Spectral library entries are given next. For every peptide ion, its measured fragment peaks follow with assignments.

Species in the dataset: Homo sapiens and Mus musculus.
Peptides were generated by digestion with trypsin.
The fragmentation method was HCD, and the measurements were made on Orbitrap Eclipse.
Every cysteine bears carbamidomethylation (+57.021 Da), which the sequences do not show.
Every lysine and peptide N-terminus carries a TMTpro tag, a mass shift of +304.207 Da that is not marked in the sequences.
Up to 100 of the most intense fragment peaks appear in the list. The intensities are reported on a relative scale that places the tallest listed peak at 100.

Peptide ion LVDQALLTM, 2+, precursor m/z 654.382
142.123	2	?
150.058	11	y1
152.107	1	?
157.097	2	?
157.133	1	?
169.133	1	?
181.475	10	?
187.144	6	int(LT-CO)
190.053	5	?
199.181	2	int(LL-CO)
205.101	2	?
215.103	5	int(VD)
215.139	9	int(LT)
226.082	2	?
227.175	2	int(LL)
230.170	2	?
233.096	2	y2-H2O
244.093	13	int(DQ)
251.106	20	y2
259.187	3	?
261.090	4	?
305.215	5	tag ion
315.130	1	int(DQA)
316.701	15	?
325.151	1	?
325.214	11	?
328.223	1	int(LLT)
343.161	3	int(VDQ)
346.180	4	y3-H2O
380.730	9	?
390.304	8	a1
416.249	8	?
418.299	46	b1
489.372	2	a2
517.367	49	b2
534.394	2	?
631.392	2	?
632.394	58	b3
649.420	14	?
732.457	9	a4
759.450	1	?
760.452	74	b4
785.485	1	?
786.467	1	?
787.499	3	?
803.494	14	a5
813.479	2	b5-H2O
814.464	1	b5-NH3
830.491	2	?
831.489	100	b5
831.536	1	?
916.578	4	a6
944.572	21	b6
Posterior probability: 0.99

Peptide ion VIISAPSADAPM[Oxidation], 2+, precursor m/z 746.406
136.076	1	?
141.102	1	int(AP-CO)
157.097	1	int(PS-CO)
159.092	3	?
166.053	28	y1
167.082	2	int(PS-H2O)
169.097	2	int(AP)
172.084	2	?
175.119	1	?
181.097	1	?
181.476	15	?
185.092	3	int(PS)
199.108	27	y2-CH4SO
230.170	5	?
232.177	2	?
233.180	3	?
238.119	3	int(SAP-H2O)
241.082	1	?
245.096	2	y2-H2O
256.129	2	int(SAP)
263.106	100	y2
305.215	9	tag ion
334.143	3	y3
350.240	2	?
353.146	1	?
371.156	11	int(PSAD)
376.288	10	a1
388.288	1	?
403.280	2	?
404.283	43	b1
414.199	1	?
418.299	1	?
419.258	1	?
420.242	2	?
442.194	3	int(PSADA)
451.320	4	?
489.372	3	a2
508.341	3	?
517.367	37	b2
532.342	2	?
548.373	3	?
602.456	3	a3
630.451	22	b3
660.400	1	?
689.488	2	a4
699.472	14	b4-H2O
707.353	2	?
717.483	25	b4
729.369	1	?
742.515	2	?
760.524	4	a5
770.509	15	b5-H2O
788.520	16	b5
820.435	1	?
984.469	1	?
1158.667	6	b9
1330.662	2	?
1333.674	1	?
1335.675	1	?
1336.680	2	?
Posterior probability: 0.98

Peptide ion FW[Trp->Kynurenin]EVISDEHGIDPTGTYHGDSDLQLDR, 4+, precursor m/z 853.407
120.081	4	F immonium
136.076	23	Y immonium
146.060	5	?
167.093	4	int(HG-CO)
171.113	6	int(GI)
174.055	8	?
175.119	39	y1
181.475	28	?
195.088	19	int(HG)
199.108	5	int(PT)
221.103	6	?
229.118	4	int(EV)
242.150	4	int(LQ)
249.098	10	int(EH-H2O)
267.109	13	int(EH)
290.161	4	?
301.130	6	int(YH)
305.215	5	tag ion
308.172	5	int(HGI)
310.115	5	int(HGD)
320.125	4	int(W[Trp->Kynurenin]E)
321.682	6	?
324.130	7	int(EHG)
339.167	5	?
357.177	4	int(DLQ)
386.204	7	y3-NH3
403.230	5	y3
423.199	24	int(HGID)
424.289	8	a1
439.158	4	int(DEHG)
441.173	5	?
452.283	25	b1
469.168	5	int(SDEH)
469.310	28	?
512.174	7	?
526.189	10	?
531.289	5	y4
534.231	9	?
552.241	9	?
578.273	22	y10^2
585.281	6	?
639.274	10	?
642.357	24	b2
644.373	51	y5
657.300	5	int(PTGTYH)
658.388	22	?
667.269	5	?
712.363	4	?
726.360	9	b9^2
738.840	6	y13^2
740.872	4	?
743.404	12	a3
745.865	4	b10-H2O^2
753.315	4	?
754.300	17	?
754.870	23	b10^2
759.400	4	y6
770.397	4	?
771.399	100	b3
789.361	4	y14^2
797.415	5	?
811.413	5	b11^2
828.884	8	y15-H2O^2
837.888	28	y15^2
842.472	12	a4
846.431	42	y7
859.921	7	b12-H2O^2
860.445	15	?
867.384	9	?
868.925	53	b12^2
870.468	69	b4
895.403	5	y16^2
942.434	4	?
961.458	18	y8
966.451	5	?
975.476	5	?
980.457	7	y18^2
981.429	6	?
983.552	24	b5
1018.479	98	y9
1031.406	7	?
1032.495	39	?
1038.004	6	b16-H2O^2
1048.983	4	y19^2
1070.584	4	b6
1144.490	4	?
1155.538	38	y10
1167.599	4	b7-H2O
1169.553	16	?
1185.610	29	b7
1286.659	4	a8
1314.652	26	b8
1318.601	14	y11
1419.648	5	y12
1476.669	9	y13
1500.656	4	?
1577.716	6	y14
1656.757	5	y15-H2O
1674.770	31	y15
1789.799	4	y16
Posterior probability: 0.90

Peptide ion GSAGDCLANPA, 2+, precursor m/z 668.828
139.086	1	?
141.066	1	?
157.134	1	int(LA-CO)
167.081	4	?
172.072	1	?
173.056	2	int(GD)
175.119	1	?
179.049	2	?
181.471	2	?
181.478	27	?
184.108	2	int(NP-CO)
185.056	1	?
185.092	2	?
185.128	1	int(LA)
186.087	1	int(AN)
187.108	100	y2
195.076	2	?
197.092	2	?
212.103	3	int(NP)
213.087	1	?
221.092	1	?
224.067	1	?
225.087	5	?
230.170	5	?
232.177	1	?
233.180	4	?
242.077	4	?
242.114	1	?
244.093	2	int(AGD)
246.128	2	?
251.651	4	?
260.656	4	?
264.098	2	?
266.113	2	?
267.098	19	?
282.109	6	?
283.140	3	y3-H2O
284.124	9	y3-NH3
287.081	1	?
289.167	4	?
300.119	2	?
301.151	5	y3
305.215	6	tag ion
313.114	1	?
322.241	1	?
333.086	3	int(GDC)
337.675	6	?
338.134	3	?
346.188	1	?
346.681	7	?
355.194	2	?
362.236	8	b1
372.186	1	y4
381.191	4	?
414.730	2	?
421.273	3	a2
426.696	3	?
431.258	3	b2-H2O
449.268	15	b2
451.320	7	?
472.727	1	?
492.310	7	a3
502.294	5	b3-H2O
504.820	1	?
520.305	26	b3
526.341	1	?
540.338	3	?
559.316	2	b4-H2O
565.407	2	?
575.856	2	?
577.327	21	b4
594.352	2	?
620.370	1	?
674.344	3	b5-H2O
681.438	1	?
692.353	59	b5
709.381	3	?
761.374	43	?
770.168	1	?
824.389	21	a6
846.466	1	?
852.383	61	b6
869.407	1	?
874.459	3	?
937.471	11	a7
964.466	1	?
965.467	21	b7
1008.508	3	a8
1036.503	11	b8
1053.533	2	?
1105.525	2	?
1122.551	2	a9
1150.545	6	b9
1175.618	3	?
1176.615	3	?
1178.639	1	?
1179.635	2	?
1180.634	2	?
1181.638	3	?
1305.208	1	?
Posterior probability: 0.99